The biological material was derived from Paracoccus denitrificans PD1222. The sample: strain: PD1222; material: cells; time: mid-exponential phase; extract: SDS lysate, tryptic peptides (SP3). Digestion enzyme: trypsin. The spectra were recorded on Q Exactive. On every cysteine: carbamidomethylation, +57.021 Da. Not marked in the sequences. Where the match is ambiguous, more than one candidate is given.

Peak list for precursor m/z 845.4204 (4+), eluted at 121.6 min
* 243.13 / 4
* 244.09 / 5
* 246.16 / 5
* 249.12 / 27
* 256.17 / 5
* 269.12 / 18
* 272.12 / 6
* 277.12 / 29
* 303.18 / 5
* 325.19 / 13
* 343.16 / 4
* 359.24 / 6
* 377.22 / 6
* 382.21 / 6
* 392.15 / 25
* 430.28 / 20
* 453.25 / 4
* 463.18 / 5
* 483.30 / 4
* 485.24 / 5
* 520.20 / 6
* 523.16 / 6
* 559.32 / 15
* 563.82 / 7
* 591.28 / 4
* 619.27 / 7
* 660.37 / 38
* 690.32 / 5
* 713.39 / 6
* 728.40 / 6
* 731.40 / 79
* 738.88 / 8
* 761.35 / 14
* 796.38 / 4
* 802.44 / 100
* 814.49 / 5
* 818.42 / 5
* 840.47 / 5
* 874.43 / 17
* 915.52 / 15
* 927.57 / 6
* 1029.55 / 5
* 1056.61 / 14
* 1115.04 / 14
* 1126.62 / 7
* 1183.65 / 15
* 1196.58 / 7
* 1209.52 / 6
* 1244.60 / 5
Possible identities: {"FEDAGVAAIIYTDIDRDGAMAGPNIAATEALAR": "99%"}
Modifications: none; Monoisotopic mass: 3377.6562 Da; Mass error: -1.1 ppm; Matched intensity: 85%; Stretches of unproven order: F1-E2, T12-A21, A32-R33
Fragment annotation:
246.16 → y2
359.24 → y3
430.28 → y4
559.32 → y5
660.37 → y6
731.40 → y7
802.44 → y8
915.52 → y9
1029.55 → y10
1126.62 → y11
563.82 → y11 2+
1183.65 → y12
1115.04 → y22 2+
1196.58 → y23 2+
277.12 → b2
392.15 → b3
463.18 → b4
520.20 → b5
619.27 → b6
690.32 → b7
761.35 → b8
874.43 → b9
713.39 → y7-H2O
1244.60 → y24-NH3 2+
249.12 → a2
591.28 → a6
244.09 → internal DAG
256.17 → internal AAI
269.12 → internal GPN
325.19 → internal PNI
343.16 → internal DAGV
382.21 → internal GPNI